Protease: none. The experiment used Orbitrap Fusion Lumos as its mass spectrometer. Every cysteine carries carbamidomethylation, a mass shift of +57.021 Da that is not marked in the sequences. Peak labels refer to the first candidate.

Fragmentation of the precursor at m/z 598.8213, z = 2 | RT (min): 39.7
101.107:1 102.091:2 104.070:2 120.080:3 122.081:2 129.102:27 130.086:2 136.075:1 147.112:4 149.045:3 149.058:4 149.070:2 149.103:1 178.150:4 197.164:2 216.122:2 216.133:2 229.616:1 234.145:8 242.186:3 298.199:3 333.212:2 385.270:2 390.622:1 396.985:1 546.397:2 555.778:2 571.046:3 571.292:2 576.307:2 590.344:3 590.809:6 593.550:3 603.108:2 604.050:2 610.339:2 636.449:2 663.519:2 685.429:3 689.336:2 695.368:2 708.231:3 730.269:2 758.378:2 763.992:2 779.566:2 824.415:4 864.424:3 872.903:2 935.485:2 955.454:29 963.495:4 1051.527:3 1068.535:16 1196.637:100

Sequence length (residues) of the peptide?
The peptide has 10 residues.

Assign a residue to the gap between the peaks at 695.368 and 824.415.
Observed 129.047, residue mass 129.043, matched to glutamate (E).

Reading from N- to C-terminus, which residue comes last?
Lysine (K).

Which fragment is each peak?
ion	m/z
prec	1196.637
y8	955.454
y1-H2O	129.102
y9	1068.535
y2	234.145
y7	824.415
b8	963.495
y1	147.112
b7	864.424
F immonium	120.080
b2	242.186
y6	695.368
y3	333.212
y2-H2O	216.133
y1-NH3	130.086
a1	101.107

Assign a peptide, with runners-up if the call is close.
1. KLMENTFVSK: 99%

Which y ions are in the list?
y1, y2, y3, y6, y7, y8 and y9.

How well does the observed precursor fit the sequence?
+0.8 ppm, based on a calculated m/z of 598.8208.